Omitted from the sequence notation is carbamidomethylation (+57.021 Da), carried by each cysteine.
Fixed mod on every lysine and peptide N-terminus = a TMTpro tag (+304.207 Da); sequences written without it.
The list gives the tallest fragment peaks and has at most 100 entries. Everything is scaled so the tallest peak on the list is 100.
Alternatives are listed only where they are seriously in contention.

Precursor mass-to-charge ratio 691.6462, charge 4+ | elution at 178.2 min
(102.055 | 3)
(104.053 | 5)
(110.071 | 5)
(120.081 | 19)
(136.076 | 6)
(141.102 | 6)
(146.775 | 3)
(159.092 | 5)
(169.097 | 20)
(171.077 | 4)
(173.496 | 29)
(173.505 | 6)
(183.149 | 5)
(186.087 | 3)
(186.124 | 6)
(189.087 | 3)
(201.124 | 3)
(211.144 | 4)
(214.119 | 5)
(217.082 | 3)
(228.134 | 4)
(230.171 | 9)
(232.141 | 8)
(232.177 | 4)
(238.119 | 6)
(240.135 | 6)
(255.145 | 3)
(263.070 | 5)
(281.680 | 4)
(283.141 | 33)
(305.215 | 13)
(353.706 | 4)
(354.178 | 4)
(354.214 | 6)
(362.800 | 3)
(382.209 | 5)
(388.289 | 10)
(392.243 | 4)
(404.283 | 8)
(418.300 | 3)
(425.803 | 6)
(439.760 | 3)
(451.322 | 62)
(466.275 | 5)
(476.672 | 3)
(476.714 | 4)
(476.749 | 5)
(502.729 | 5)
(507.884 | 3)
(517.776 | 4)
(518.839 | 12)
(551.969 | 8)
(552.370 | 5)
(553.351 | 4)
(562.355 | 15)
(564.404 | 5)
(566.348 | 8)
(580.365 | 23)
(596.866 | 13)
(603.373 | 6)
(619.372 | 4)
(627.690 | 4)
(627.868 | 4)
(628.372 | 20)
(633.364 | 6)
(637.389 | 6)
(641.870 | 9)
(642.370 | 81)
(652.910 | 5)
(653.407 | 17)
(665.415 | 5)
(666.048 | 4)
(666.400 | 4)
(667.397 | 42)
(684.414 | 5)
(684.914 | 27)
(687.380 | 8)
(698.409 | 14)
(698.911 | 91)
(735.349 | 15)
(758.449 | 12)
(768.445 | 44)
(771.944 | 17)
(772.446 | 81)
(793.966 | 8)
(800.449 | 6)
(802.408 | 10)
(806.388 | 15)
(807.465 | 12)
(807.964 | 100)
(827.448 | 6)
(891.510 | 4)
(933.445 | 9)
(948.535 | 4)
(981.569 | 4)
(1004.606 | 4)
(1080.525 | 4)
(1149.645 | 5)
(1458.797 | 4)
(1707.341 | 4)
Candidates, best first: {"KLGESCIFAPANVTSEK": "very strong, 99%"}
Mods: only the fixed ones; Calculated mass: 2762.5458 Da; Precursor mass error: +3.6 ppm; Explained intensity: 59%; Bonds covered: 11 of 16; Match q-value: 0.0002; Protein's organism: Mus musculus; Residues the ladder does not order: K1-L2, G3-E4, P10-V13
What each peak is:
m/z 451.322: y1
m/z 580.365: y2
m/z 667.397: y3
m/z 768.445: y4
m/z 1149.645: y8
m/z 425.803: b2²⁺
m/z 518.839: b4²⁺
m/z 562.355: b5²⁺
m/z 642.370: b6²⁺
m/z 698.911: b7²⁺
m/z 772.446: b8²⁺
m/z 807.964: b9²⁺
m/z 281.680: y2-H2O²⁺
m/z 553.351: b5-H2O²⁺
m/z 633.364: b6-H2O²⁺
m/z 141.102: AP-CO internal
m/z 169.097: AP internal
m/z 171.077: TS-H2O internal
m/z 186.087: AN internal
m/z 186.124: NV-CO internal
m/z 189.087: TS internal
m/z 201.124: VT internal
m/z 214.119: NV internal
m/z 217.082: ES internal
m/z 240.135: APA internal
m/z 283.141: PAN internal
m/z 354.178: APAN internal
m/z 382.209: PANV internal
m/z 102.055: E immonium
m/z 120.081: F immonium
m/z 305.215: tag ion

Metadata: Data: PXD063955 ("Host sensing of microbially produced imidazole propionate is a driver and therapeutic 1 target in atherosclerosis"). Derived from Mus musculus. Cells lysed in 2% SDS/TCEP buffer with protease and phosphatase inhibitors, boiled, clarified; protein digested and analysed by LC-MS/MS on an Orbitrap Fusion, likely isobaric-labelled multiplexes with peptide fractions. The protease here was trypsin. The spectra come from Orbitrap Fusion, and fragmentation was by HCD.